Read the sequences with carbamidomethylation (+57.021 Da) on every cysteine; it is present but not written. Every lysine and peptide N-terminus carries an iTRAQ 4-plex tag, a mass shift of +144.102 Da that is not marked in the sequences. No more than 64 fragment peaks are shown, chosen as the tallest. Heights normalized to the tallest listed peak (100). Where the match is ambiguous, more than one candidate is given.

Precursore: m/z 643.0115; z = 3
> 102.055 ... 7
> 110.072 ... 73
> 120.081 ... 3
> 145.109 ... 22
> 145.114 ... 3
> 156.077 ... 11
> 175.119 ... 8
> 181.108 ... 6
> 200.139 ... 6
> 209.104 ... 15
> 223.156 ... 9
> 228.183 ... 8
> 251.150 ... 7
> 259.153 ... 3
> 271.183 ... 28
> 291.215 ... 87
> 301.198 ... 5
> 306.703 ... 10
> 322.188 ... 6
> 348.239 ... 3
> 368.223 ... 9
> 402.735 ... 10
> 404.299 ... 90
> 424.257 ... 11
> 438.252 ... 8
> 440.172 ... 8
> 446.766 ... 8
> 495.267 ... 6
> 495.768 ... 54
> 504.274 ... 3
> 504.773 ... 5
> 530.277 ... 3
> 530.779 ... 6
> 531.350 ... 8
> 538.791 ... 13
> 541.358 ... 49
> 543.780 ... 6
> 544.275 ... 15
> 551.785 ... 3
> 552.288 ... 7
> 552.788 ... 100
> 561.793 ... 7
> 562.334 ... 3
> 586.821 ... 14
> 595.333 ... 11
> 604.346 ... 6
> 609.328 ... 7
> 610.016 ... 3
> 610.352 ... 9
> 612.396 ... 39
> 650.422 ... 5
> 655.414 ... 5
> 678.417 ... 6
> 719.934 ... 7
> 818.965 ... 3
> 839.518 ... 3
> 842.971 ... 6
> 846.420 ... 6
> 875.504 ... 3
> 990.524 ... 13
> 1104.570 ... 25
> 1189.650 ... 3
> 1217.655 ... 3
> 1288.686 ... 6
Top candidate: NKFGS(ph)ADNIAHLK
Estimated probability: 99%
Elemental formula: C74[13C]9H136N22[15N]3O25P; Calculated mass: 1926.0090 Da; Error: +1.9 ppm; Share of listed intensity explained: 77%; Bonds covered: 9 of 12; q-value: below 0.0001; Precursor neutral mass: 1926.013 Da; Residues whose order the peaks leave open: S5-D7, N8-I9
Fragment ions: imm(H) 110.072, imm(F) 120.081, tag ion 145.109, internal AH-CO 181.108, internal AH 209.104, internal HL-CO 223.156, internal HL 251.150, b(1) 259.153, y(3)++ 271.183, y(1) 291.215, y(4)++ 306.703, internal IAH 322.188, b(4)++ 368.223, b(5)-H3PO4++ 402.735, y(2) 404.299, b(6)-H3PO4++ 438.252, b(7)-H3PO4++ 495.768, b(2) 531.350, y(3) 541.358, b(8)-H3PO4++ 552.788, b(9)-H3PO4++ 609.328, p-H3PO4+++ 610.352, y(4) 612.396, a(3) 650.422, b(3) 678.417, y(6) 839.518, b(6)-H3PO4 875.504, b(7)-H3PO4 990.524, b(8)-H3PO4 1104.570, b(9)-H3PO4 1217.655, b(10)-H3PO4 1288.686

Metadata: The sample derives from Mus musculus. The study asks how type I interferon (IFN-α) changes protein phosphorylation in the brain. Primary mouse microglia and astrocytes were treated with IFN-α for 0, 5, 15 and 30 min, and cerebella of transgenic GIFN39 mice with brain-targeted IFN-α production were compared with wild-type mice. Conditions were multiplexed with isobaric labels, and peptides were split into phospho-enriched and non-phosphorylated populations with HILIC fractionation. Experimental condition: material: primary astrocytes; extract: singly phosphorylated peptides; fraction: 2. Protease for the digest: trypsin. The measurements were made on Q Exactive.